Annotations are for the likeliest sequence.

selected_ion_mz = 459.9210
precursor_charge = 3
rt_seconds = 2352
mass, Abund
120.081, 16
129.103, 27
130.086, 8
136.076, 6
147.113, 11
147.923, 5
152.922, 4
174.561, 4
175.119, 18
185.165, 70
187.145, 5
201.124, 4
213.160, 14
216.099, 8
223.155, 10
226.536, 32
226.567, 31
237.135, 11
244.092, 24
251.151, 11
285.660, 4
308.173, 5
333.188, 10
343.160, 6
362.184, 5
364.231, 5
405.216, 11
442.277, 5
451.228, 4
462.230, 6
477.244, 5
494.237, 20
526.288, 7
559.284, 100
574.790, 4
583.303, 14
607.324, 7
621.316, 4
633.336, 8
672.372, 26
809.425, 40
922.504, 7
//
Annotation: {"175.12": "y1", "185.17": "a2", "213.16": "b2", "216.10": "internal NE-CO", "223.16": "internal IH-CO", "244.09": "internal NE", "251.15": "internal IH", "333.19": "y3", "343.16": "internal VNE", "364.23": "internal IHI", "405.22": "y7++", "462.23": "y4", "477.24": "internal HIPE", "494.24": "internal NEIH", "559.28": "y5", "574.79": "y10-NH3++", "583.30": "y10++", "672.37": "y6", "809.43": "y7", "922.50": "y8"}
Sequence: LVNEIHIPEGTR
Est. probability: 99%
Mods: none
Formula: C60H100N18O19
Calculated monoisotopic mass: 1376.7412 Da
Precursor error: -0.0 ppm
Bonds covered: 8 of 11
Source protein: Cytochrome P450 (FOMPIDRAFT_1160380, S8EC42)
Stretches of unproven order: L1-V2, N3-E4, G10-T11

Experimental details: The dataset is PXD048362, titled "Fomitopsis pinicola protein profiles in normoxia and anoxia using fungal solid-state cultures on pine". The origin of the sample is Fomitopsis pinicola. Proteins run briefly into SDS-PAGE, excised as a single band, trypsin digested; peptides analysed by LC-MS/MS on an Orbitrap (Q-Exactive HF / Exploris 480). Proteins were proteolysed with trypsin. Which instrument? Orbitrap Exploris 480.